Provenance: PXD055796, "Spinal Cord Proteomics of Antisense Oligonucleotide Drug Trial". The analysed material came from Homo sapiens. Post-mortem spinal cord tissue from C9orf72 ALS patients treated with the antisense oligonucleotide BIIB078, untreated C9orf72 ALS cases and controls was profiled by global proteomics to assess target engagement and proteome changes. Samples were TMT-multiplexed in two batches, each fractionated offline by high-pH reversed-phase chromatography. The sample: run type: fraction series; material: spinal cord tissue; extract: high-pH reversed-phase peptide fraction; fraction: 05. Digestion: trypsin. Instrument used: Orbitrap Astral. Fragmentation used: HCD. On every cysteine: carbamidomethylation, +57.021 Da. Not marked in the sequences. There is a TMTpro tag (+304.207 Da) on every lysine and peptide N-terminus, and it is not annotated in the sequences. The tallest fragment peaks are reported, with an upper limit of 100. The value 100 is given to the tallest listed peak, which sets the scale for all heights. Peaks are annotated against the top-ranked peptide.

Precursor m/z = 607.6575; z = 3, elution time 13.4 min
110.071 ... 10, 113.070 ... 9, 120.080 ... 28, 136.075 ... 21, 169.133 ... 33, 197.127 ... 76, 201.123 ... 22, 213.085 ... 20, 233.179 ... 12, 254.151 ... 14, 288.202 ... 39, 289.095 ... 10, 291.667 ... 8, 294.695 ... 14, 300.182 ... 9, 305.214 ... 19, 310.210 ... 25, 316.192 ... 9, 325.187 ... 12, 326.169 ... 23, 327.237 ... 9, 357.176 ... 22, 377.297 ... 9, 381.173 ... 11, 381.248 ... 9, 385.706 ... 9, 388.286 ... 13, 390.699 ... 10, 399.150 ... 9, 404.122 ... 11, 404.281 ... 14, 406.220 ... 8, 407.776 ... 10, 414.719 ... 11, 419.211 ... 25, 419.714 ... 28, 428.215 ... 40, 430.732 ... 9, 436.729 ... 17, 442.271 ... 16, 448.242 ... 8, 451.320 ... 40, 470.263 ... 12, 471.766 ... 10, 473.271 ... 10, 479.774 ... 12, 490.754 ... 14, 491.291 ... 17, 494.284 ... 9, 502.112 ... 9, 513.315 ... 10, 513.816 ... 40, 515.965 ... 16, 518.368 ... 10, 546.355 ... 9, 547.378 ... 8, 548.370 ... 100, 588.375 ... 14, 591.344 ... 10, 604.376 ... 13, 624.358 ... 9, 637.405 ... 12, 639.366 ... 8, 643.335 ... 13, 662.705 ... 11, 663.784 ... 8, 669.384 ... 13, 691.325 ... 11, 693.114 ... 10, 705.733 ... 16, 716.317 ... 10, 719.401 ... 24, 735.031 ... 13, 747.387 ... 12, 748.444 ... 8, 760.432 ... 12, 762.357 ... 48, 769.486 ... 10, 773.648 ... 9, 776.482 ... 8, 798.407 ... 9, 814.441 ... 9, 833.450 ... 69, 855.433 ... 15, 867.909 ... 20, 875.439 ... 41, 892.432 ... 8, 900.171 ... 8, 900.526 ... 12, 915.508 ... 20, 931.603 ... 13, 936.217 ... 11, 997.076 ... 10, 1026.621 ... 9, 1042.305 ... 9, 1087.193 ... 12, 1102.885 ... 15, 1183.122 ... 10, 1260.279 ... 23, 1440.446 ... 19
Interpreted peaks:
- 288.202: y2
- 691.325: y5
- 762.357: y6
- 875.439: y7
- 491.291: b1
- 604.376: b2
- 719.401: b3
- 833.450: b4
- 305.214: tag ion
Assignment: WLDNILACQDLR [99%]
PTMs: only the fixed ones
Elemental formula: C74[13C]7H130N20[15N]2O23S
Precursor error: -3.8 ppm
Bonds covered: 8 of 11
Protein: Protein furry homolog (FRY, Q5TBA9)
Organism: Homo sapiens